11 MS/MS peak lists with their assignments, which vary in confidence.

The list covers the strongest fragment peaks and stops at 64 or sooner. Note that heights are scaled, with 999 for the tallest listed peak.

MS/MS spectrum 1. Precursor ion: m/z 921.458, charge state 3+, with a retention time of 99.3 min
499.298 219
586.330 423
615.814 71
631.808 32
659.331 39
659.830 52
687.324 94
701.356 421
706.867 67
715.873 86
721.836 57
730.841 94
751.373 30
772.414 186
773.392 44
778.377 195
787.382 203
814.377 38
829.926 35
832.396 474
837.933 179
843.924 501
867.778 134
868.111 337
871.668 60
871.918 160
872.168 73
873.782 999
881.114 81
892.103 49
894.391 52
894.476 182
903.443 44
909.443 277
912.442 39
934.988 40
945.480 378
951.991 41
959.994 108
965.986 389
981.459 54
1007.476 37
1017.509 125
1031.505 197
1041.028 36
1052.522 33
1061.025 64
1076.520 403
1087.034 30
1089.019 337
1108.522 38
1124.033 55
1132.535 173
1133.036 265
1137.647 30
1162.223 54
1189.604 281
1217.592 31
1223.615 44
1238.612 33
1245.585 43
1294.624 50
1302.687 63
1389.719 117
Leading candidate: not identified

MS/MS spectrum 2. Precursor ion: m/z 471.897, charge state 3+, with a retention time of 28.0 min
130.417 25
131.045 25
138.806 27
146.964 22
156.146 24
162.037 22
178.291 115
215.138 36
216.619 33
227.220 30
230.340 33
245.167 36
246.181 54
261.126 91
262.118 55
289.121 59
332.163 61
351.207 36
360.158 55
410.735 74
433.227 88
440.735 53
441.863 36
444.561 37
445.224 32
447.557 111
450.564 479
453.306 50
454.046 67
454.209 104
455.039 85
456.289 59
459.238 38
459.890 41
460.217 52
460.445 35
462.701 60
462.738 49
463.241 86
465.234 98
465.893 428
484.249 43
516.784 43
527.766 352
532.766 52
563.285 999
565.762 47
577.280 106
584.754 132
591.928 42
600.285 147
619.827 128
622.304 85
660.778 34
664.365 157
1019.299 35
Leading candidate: [Formyl]-M[Oxidation]IASDSHRPEVK - 40% or another sequence or form - 60%
Identified fragments: 246.181: y2, 484.249: y8^2, 527.766: y9^2, 563.285: y10^2, 619.827: y11^2, 289.121: b2, 360.158: b3, 584.754: b10^2, 462.701: b8-18^2, 261.126: a2, 332.163: a3, 450.564: precursor-64^3, 465.893: precursor-18^3

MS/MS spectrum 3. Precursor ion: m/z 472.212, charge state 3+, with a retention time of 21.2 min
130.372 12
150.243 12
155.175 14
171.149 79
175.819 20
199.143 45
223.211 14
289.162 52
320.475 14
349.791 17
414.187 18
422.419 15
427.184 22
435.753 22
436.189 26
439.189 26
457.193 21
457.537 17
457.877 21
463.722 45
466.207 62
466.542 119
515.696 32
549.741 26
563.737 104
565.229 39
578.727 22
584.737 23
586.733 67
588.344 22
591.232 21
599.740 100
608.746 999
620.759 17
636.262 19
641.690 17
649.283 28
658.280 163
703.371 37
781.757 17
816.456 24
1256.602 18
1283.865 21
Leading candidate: VVSVTQNSGSENR with a calcium ion in place of two protons (+37.947 Da) (unlocalised) - 40% or another sequence or form - 60%
Identified fragments: 289.162: y2, 515.696: y9^2, 565.229: y10^2, 608.746: y11^2, 658.280: y12^2, 439.189: y12^3, 199.143: b2, 599.740: y11-18^2, 171.149: a2, 466.207: precursor-18^3

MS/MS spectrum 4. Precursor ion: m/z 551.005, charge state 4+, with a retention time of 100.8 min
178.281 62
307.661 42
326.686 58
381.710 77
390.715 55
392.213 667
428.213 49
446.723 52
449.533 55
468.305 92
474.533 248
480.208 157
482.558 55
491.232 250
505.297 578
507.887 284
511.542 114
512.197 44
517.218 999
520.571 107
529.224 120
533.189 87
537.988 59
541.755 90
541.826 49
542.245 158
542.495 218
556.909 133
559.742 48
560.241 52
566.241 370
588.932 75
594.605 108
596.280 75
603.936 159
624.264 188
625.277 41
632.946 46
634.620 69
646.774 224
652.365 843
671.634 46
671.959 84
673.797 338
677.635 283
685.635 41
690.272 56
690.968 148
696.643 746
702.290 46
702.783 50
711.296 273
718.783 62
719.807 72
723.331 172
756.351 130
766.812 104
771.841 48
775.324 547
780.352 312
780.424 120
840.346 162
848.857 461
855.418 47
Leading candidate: LGEDNINVVEGNEQFISASK and a calcium ion in place of two protons (+37.947 Da), position not fixed by the fragments - 90%
Source protein: Serine protease 1 (PRSS1, P00760) | Location: 73-92
Identified fragments: 392.213: y4, 505.297: y5, 652.365: y6, 326.686: y6^2, 780.424: y7, 390.715: y7^2, 559.742: y10^2, 624.264: y11^2, 673.797: y12^2, 723.331: y13^2, 780.352: y14^2, 529.224: b5, 756.351: b7, 855.418: b8, 381.710: y7-18^2, 771.841: y14-17^2, 512.197: b5-17, 625.277: b6-17, 560.241: y10^2 iso1

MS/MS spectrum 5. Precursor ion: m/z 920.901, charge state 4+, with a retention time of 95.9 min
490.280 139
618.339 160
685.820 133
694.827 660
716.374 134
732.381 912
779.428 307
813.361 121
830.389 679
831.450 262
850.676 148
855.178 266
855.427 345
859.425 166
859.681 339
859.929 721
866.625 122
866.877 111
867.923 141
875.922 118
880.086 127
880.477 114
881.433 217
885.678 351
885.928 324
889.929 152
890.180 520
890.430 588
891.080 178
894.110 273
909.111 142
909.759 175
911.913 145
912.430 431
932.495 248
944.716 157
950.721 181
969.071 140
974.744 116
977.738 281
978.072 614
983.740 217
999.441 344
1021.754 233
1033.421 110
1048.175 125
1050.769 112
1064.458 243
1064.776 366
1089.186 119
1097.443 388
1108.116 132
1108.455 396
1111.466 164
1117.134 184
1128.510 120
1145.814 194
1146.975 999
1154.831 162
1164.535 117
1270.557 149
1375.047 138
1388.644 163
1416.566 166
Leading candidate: AFLQAILEHEEQDEEEDEVPDDETVNQMIAR + a calcium ion in place of two protons (+37.947 Da) (site open) - 40% or another sequence or form - 60%
Identified fragments: 490.280: y4, 618.339: y5, 732.381: y6, 831.450: y7, 932.495: y8, 1388.644: y12, 694.827: y12^2, 1050.769: y26^3, 1117.134: y28^3, 1154.831: y29^3, 1097.443: b18^2, 1146.975: b19^2, 1375.047: b23^2, 685.820: y12-18^2, 1416.566: b24-18^2

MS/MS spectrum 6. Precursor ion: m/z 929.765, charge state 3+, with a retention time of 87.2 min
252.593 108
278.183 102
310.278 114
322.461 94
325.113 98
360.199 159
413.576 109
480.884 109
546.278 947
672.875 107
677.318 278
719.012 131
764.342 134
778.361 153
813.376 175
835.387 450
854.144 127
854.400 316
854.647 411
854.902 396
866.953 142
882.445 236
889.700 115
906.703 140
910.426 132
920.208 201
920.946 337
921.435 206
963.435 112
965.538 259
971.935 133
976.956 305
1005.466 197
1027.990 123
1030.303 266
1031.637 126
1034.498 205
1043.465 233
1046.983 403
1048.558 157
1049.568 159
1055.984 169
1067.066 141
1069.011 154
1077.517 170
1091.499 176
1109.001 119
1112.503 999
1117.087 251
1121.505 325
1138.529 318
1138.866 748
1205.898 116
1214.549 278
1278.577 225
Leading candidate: MPPQMMGGPIQASAEVAQQGTMWQGR - 90%
Monoisotopic mass: 2786.2761 Da | Matched intensity: 18% | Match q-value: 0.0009 | Source protein: AT-rich interactive domain-containing protein 1A (Arid1a, A2BH40) | Location: 1477-1502 | Order not shown by the fragments: M1-A17, Q24-R26
Identified fragments: 360.199: y3, 546.278: y4, 677.318: y5, 778.361: y6, 835.387: y7, 1091.499: y9, 1027.990: y20-17^2

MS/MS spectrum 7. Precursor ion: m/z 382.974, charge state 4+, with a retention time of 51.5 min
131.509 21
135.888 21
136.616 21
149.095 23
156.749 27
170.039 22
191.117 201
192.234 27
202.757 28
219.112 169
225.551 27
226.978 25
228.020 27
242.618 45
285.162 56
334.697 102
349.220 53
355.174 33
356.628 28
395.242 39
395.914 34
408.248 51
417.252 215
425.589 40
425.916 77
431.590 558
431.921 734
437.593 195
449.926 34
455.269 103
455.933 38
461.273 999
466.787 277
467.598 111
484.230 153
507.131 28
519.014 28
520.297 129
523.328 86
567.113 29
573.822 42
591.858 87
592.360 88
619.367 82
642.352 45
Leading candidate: FAQHIVTIVHHVK - 99%
Monoisotopic mass: 1527.8674 Da | Matched intensity: 55% | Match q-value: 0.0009 | Source protein: Thyroid hormone receptor-associated protein 3 (Thrap3, Q569Z6) | Location: 624-636 | Order not shown by the fragments: T7-I8, V12-K13
Identified fragments: 520.297: y4, 619.367: y5, 417.252: y7^2, 466.787: y8^2, 523.328: y9^2, 349.220: y9^3, 591.858: y10^2, 437.593: y11^3, 461.273: y12^3, 219.112: b2, 484.230: b4, 242.618: b4^2, 573.822: b10^2, 642.352: b11^2, 408.248: y7-18^2, 191.117: a2, 592.360: y10^2 iso1

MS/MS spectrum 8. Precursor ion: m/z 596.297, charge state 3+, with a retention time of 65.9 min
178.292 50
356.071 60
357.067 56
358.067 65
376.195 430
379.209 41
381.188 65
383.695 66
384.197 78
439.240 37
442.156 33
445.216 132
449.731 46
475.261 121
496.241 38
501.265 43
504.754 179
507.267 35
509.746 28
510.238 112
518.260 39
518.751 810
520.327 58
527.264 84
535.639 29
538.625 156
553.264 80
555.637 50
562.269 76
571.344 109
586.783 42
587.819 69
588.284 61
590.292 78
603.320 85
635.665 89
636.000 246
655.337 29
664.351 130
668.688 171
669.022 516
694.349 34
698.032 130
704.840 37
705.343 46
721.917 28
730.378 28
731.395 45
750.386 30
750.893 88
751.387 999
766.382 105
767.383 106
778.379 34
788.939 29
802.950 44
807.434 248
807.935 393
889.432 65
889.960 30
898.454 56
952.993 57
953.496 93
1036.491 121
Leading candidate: RPAGGPQN[Ammonia-loss]QFPFQFGR - 70% or another sequence or form - 30%
Identified fragments: 379.209: y3, 507.267: y4, 751.387: y6, 376.195: y6^2, 898.454: y7, 449.731: y7^2, 562.269: y9^2, 439.240: b5, 664.351: b7, 381.188: b8^2, 889.432: b9, 445.216: b9^2, 1036.491: b10, 518.751: b10^2, 704.840: b13^2, 778.379: b14^2, 509.746: b10-18^2, 510.238: b10-17^2, 590.292: precursor-18^3, 705.343: b13^2 iso1

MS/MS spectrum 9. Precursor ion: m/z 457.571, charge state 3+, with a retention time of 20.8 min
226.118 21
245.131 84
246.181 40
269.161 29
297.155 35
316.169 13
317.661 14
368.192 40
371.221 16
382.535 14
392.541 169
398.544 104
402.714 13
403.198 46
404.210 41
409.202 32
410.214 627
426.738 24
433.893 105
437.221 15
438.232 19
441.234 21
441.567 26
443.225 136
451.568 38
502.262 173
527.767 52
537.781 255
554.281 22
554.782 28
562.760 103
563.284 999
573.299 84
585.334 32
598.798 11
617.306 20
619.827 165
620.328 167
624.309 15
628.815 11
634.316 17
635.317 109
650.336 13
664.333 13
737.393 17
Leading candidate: AAT[Dehydrated]AAGAAGLAGGHHR - 85% or another sequence or form - 15%
Monoisotopic mass: 1369.6963 Da | Matched intensity: 63% | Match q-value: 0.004 | Source protein: General transcription factor IIE subunit 1 (Gtf2e1, Q9D0D5) | Location: 221-236 | Order not shown by the fragments: G6-A7, G12-H15
Identified fragments: 563.284: y5, 634.316: y6, 317.661: y6^2, 402.714: y8^2, 438.232: y9^2, 502.262: y11^2, 537.781: y12^2, 573.299: y13^2, 382.535: y13^3, 410.214: y14^3, 650.336: y15^2, 433.893: y15^3, 226.118: b3, 297.155: b4, 368.192: b5, 624.309: b9, 737.393: b10, 598.798: b15^2, 269.161: a4, 451.568: precursor-18^3

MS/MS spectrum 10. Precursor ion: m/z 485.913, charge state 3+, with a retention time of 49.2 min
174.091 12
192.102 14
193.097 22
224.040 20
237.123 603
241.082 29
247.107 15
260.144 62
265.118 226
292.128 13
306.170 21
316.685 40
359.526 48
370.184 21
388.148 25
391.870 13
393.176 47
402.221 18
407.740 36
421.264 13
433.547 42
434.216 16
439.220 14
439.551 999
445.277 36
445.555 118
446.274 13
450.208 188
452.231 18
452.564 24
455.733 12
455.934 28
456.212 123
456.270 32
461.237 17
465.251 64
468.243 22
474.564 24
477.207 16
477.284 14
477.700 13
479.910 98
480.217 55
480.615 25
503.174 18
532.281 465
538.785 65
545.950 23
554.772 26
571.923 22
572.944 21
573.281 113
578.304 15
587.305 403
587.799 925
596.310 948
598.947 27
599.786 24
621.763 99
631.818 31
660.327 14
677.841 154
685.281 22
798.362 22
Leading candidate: TYQPYNKDWIK - 98%
Monoisotopic mass: 1454.7194 Da | Matched intensity: 59% | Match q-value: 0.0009 | Source protein: Enhancer of rudimentary homolog (Erh, P84089) | Location: 78-88 | Order not shown by the fragments: P4-Y5, N6-D8, W9-K11
Identified fragments: 446.274: y3, 402.221: y6^2, 532.281: y8^2, 596.310: y9^2, 677.841: y10^2, 452.231: y10^3, 265.118: b2, 393.176: b3, 587.305: y9-18^2, 587.799: y9-17^2, 247.107: b2-18, 237.123: a2, 479.910: precursor-18^3, 292.128: int(YQ), 452.564: y10^3 iso1

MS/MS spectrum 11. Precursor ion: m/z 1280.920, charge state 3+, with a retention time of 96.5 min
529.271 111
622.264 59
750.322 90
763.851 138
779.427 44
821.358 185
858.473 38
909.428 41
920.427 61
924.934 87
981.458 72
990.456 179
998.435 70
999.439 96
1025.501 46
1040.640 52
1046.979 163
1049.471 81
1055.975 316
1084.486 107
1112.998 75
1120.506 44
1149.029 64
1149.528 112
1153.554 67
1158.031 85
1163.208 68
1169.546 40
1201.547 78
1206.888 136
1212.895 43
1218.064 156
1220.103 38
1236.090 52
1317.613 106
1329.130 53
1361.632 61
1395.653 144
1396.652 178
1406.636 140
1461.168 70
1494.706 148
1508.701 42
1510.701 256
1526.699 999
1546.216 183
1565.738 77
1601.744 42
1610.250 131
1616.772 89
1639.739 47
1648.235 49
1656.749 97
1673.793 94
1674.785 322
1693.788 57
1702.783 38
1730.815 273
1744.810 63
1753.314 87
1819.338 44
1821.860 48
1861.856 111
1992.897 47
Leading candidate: DRVSAPPGSSAQQNMPPQMMGGPIQASAEVAQQGTMW - 99%
Monoisotopic mass: 3839.7488 Da | Matched intensity: 72% | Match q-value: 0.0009 | Source protein: AT-rich interactive domain-containing protein 1A (Arid1a, A2BH40) | Location: 1463-1499 | Order not shown by the fragments: D1-A5, P6-A11, Q13-N14, P16-Q18, P23-I24, Q25-A26, Q33-G34, M36-W37
Identified fragments: 622.264: y5, 750.322: y6, 821.358: y7, 920.427: y8, 1049.471: y9, 1120.506: y10, 1406.636: y13, 1616.772: y15, 1673.793: y16, 1730.815: y17, 1861.856: y18, 1992.897: y19, 529.271: b5, 1025.501: b11, 1153.554: b12, 1395.653: b14, 1526.699: b15, 763.851: b15^2, 924.934: b18^2, 990.456: b19^2, 1055.975: b20^2, 1084.486: b21^2, 1112.998: b22^2, 1218.064: b24^2, 1317.613: b26^2, 1396.652: b28^2, 1461.168: b29^2, 1510.701: b30^2, 1546.216: b31^2, 1610.250: b32^2, 1702.783: b34^2, 1753.314: b35^2, 1508.701: b15-18, 981.458: b19-18^2, 1046.979: b20-18^2, 1601.744: b32-17^2, 1693.788: b34-18^2, 1744.810: b35-17^2

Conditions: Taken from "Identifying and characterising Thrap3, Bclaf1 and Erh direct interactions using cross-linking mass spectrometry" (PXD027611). Species: Mus musculus. Experimental condition: strain: mouse embryonic stem cells; material: nuclear extract; treatment: DSSO cross-linking; extract: anti-ARID1A immunoprecipitation, high-pH reversed-phase fractionated. Proteins were cut into peptides with trypsin. These are CID spectra acquired on Orbitrap Fusion Lumos.